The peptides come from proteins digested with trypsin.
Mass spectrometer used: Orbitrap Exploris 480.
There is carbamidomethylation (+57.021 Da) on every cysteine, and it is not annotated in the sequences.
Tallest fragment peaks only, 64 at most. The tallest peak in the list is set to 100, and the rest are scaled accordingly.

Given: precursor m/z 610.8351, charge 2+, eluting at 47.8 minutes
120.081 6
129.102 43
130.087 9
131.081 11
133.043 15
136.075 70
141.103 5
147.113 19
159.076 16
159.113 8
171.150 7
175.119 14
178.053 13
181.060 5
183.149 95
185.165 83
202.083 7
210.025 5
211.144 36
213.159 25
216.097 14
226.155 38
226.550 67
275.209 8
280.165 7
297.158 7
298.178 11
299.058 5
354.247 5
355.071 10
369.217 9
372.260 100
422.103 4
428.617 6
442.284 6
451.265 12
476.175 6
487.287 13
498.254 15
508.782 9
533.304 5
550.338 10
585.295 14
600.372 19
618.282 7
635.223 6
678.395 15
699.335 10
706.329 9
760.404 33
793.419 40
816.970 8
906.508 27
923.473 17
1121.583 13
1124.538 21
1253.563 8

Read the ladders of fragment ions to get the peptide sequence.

Neutral precursor mass: 1219.656 Da, from m/z 610.8351 at charge 2+.

The y series is read from the C-terminus and starts from water plus a proton (19.018):
y1 175.119: +156.101 = R
y3 451.265: +276.146 = a gap consistent with L/I + Y
y4 550.338: +99.073 = V
y5 678.395: +128.057 = Q
y6 793.419: +115.024 = D
y7 906.508: +113.089 = L/I
y9 1121.583: +215.075 = a gap consistent with N + T, or Q + S
MH+ exceeds the last y ion by 99.08, corresponding to V

Combined: V[215.075 Da]LDQV[276.146 Da]R. These steps give only the mass of each gap. Any L could be I.

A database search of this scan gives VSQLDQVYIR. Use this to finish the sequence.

215.075 = SQ (calculated 215.091)
276.146 = YI (calculated 276.147)
Calculated mass 1219.656 Da; observed 1219.656 Da.

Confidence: near certain, 99%
Fragment matches:
136.075	immonium Y
793.419	y6
906.508	y7
678.395	y5
175.119	y1
1121.583	y9
451.265	y3
550.338	y4
508.782	y8-H2O++
159.113	a2
297.158	b3-H2O
533.304	y4-NH3